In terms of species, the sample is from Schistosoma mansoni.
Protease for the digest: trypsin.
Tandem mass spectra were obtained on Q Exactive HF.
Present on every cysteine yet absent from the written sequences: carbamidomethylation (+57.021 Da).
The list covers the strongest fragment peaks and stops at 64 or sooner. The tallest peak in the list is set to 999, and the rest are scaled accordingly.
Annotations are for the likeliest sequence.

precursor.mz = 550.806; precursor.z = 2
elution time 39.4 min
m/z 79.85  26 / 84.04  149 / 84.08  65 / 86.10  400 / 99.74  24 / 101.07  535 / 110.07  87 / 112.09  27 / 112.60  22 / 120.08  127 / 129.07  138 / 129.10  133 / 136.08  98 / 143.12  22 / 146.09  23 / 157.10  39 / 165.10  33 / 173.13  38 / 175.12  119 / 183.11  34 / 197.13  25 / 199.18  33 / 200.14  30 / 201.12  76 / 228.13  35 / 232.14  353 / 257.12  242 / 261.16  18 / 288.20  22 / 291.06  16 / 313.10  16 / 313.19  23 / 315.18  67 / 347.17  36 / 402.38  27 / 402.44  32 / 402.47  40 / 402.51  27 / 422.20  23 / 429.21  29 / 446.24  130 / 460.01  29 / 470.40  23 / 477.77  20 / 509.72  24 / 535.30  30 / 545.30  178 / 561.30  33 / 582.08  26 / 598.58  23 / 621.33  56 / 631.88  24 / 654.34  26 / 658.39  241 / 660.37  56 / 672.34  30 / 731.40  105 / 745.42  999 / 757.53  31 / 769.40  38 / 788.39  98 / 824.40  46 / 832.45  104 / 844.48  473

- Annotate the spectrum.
  175.12 is y1 +R; 232.14 is y2 +G; 347.17 is y3 +N[Deamidated]; 446.24 is y4 +V; 545.30 is y5 +V; 658.39 is y6 +L; 745.42 is y7 +S; 844.48 is y8 +V; 129.07 is b2 +GA; 257.12 is b3 +Q; 429.21 is y4-NH3; 477.77 is y9-H2O 2+; 101.07 is a2; 173.13 is int. SL-CO; 183.11 is int. SL-H2O; 200.14 is int. QV-CO; 201.12 is int. SL; 228.13 is int. QV; 84.04 is imm. Q-NH3; 86.10 is imm. L/I; 112.09 is imm. R-NH3

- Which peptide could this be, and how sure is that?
  GAQVSLVVN[Deamidated]GR
How sure: 99%

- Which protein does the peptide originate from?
  Metallo-beta-lactamase domain-containing protein 1 (A0A5K4F0M2), residues 134 to 144.